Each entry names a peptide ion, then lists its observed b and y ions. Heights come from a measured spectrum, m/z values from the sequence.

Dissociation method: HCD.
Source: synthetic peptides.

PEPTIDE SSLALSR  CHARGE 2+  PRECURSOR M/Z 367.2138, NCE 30
175.07(156) b2
175.12(129) y1
223.64(2) y4^2
262.15(114) y2
280.18(16) y5^2
288.16(38) b3
359.19(12) b4
375.24(372) y3
446.27(999) y4
559.36(475) y5
646.39(79) y6

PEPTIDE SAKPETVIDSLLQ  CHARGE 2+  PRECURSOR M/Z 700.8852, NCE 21
147.08(999) y1
159.08(7) b2
260.16(749) y2
287.17(78) b3
373.24(46) y3
413.74(9) b8^2
460.28(47) y4
471.25(38) b9^2
513.27(36) b5
514.77(151) b10^2
571.31(297) b11^2
575.30(94) y5
621.85(49) y11^2
627.85(261) b12^2
688.39(107) y6
713.38(164) b7
787.46(27) y7
826.47(201) b8
888.50(13) y8
941.49(84) b9
1028.53(131) b10
1114.60(116) y10
1141.61(703) b11
1242.69(8) y11
1254.69(787) b12

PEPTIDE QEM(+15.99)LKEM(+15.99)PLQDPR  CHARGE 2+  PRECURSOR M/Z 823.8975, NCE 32
175.12(64) y1
258.11(30) b2
272.17(999) y2
387.20(12) y3
405.14(34) b3
565.29(11) y9^2
695.35(12) y11^2
725.39(80) y6
775.37(13) b6
872.43(28) y7
922.40(17) b7
1001.47(34) y8
1129.57(18) y9
1242.65(14) y10
1375.62(24) b11

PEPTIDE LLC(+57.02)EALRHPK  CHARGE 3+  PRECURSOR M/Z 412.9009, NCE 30
147.11(85) y1
191.12(10) y3^2
227.18(64) b2
244.17(206) y2
381.22(21) y3
387.21(13) b3
425.75(52) y7^2
497.27(58) b8^2
505.76(999) y8^2
562.31(726) y9^2
721.45(35) y6
850.49(30) y7
856.47(25) b7

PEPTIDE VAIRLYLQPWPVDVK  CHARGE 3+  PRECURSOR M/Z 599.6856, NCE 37
147.11(123) y1
171.11(71) b2
246.18(285) y2
279.17(9) y5^2
284.20(16) b3
358.73(27) b6^2
361.21(151) y3
415.27(5) b7^2
420.73(30) y7^2
440.30(93) b4
460.28(48) y4
553.38(89) b5
557.33(999) y5
620.86(10) b10^2
716.45(468) b6
743.41(126) y6
829.53(478) b7
840.46(366) y7
849.49(8) y14^2
957.59(398) b8
1054.64(6) b9

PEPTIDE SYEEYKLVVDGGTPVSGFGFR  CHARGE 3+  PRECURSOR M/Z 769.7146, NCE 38
175.12(273) y1
251.10(291) b2
322.19(23) y2
379.21(75) y3
380.15(146) b3
385.20(25) y7^2
433.73(107) y8^2
509.19(114) b4
526.28(67) y4
583.30(250) y5
670.33(999) y6
672.25(91) b5
769.40(452) y7
800.35(35) b6
866.45(958) y8
913.43(161) b7
967.50(26) y9
1012.50(81) b8
1024.52(27) y10
1081.54(95) y11
1196.57(86) y12
1295.64(35) y13

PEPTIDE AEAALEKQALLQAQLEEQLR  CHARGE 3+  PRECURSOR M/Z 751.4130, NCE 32
175.12(376) y1
201.09(445) b2
272.12(420) b3
288.20(70) y2
343.16(110) b4
416.26(126) y3
456.25(74) b5
456.74(75) b9^2
545.30(444) y4
569.83(72) b11^2
585.29(68) b6
669.37(113) b13^2
674.35(830) y5
787.43(999) y6
912.48(363) b9
915.49(676) y7
986.53(832) y8
1025.56(428) b10
1114.59(376) y9
1227.67(99) y10

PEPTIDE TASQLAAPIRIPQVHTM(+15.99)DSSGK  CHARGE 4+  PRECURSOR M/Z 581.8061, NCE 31
147.11(162) y1
173.09(659) b2
260.12(48) b3
378.20(130) y4
439.69(122) y8^2
501.27(70) b5
561.29(466) y15^3
572.30(80) b6
584.97(338) y16^3
608.65(958) y17^3
646.35(999) y18^3
689.03(87) y19^3
718.04(587) y20^3
736.37(66) y13^2
741.31(69) y7
792.91(66) y14^2
841.44(750) y15^2
876.96(416) y16^2
878.37(73) y8
912.48(607) y17^2
969.02(394) y18^2

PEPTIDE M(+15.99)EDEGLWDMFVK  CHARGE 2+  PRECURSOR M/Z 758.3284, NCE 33
147.11(999) y1
246.18(588) y2
277.09(651) b2
392.11(490) b3
393.25(502) y3
524.29(586) y4
639.32(621) y5
691.26(196) b6
825.40(781) y6
938.48(234) y7
992.37(181) b8
995.50(682) y8
1124.54(246) y9
1239.57(485) y10

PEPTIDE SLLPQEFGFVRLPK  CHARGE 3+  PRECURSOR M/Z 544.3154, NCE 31
147.11(36) y1
201.12(500) b2
244.17(81) y2
314.21(61) b3
357.25(12) y3
482.29(16) y8^2
513.35(32) y4
546.81(34) y9^2
610.84(101) y10^2
612.42(34) y5
659.37(999) y11^2
715.91(243) y12^2
759.49(15) y6
816.51(107) y7
963.58(97) y8
1092.62(133) y9

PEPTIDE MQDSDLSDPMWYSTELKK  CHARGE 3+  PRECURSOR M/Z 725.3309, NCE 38
147.11(421) y1
260.11(643) b2
275.21(598) y2
375.13(188) b3
388.29(333) y3
517.33(175) y4
577.19(454) b5
618.38(249) y5
641.83(177) y10^2
690.28(83) b6
705.41(859) y6
868.48(999) y7
892.34(207) b8
1054.56(776) y8
1185.60(202) y9
1282.65(463) y10

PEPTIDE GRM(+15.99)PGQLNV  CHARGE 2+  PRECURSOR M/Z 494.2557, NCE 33
118.09(216) y1
214.13(74) b2
232.13(376) y2
258.12(99) b5^2
322.15(289) b6^2
345.21(30) y3
361.17(311) b3
378.69(194) b7^2
435.72(78) b8^2
515.24(188) b5
627.35(41) y6
643.30(999) b6
756.38(545) b7
870.43(177) b8

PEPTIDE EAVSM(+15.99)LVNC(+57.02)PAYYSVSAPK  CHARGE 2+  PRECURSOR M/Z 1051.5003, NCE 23
201.09(23) b2
244.17(452) y2
300.16(28) b3
315.20(136) y3
387.19(21) b4
402.23(360) y4
501.30(73) y5
534.22(101) b5
588.34(272) y6
647.31(375) b6
728.35(259) y13^2
746.38(515) b7
751.40(251) y7
858.41(133) y15^2
860.42(211) b8
901.93(464) y16^2
914.46(103) y8
951.46(181) y17^2
1020.45(430) b9
1082.55(942) y10
1188.54(36) b11
1242.58(514) y11
1351.60(64) b12
1356.63(999) y12
1455.69(333) y13
1514.67(26) b13
1568.78(157) y14